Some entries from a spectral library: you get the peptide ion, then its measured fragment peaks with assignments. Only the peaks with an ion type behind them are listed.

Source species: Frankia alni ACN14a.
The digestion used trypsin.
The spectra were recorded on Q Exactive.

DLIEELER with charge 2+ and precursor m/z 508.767
mz 84.045 intens 37 [imm. E-H2O]
mz 86.097 intens 1000 [imm. L/I]
mz 88.040 intens 31 [a(1)+]
mz 102.055 intens 46 [imm. E]
mz 158.092 intens 29 [y(1)-NH3+]
mz 175.119 intens 259 [y(1)+]
mz 201.124 intens 865 [a(2)+]
mz 215.139 intens 99 [internal IE-CO]
mz 229.118 intens 376 [b(2)+]
mz 243.134 intens 89 [internal IE]
mz 304.162 intens 41 [y(2)+]
mz 342.202 intens 27 [b(3)+]
mz 417.246 intens 108 [y(3)+]
mz 546.287 intens 281 [y(4)+]
mz 657.320 intens 83 [y(5)-H2O+]
mz 675.332 intens 605 [y(5)+]
mz 788.416 intens 375 [y(6)+]
Probability correct: 0.99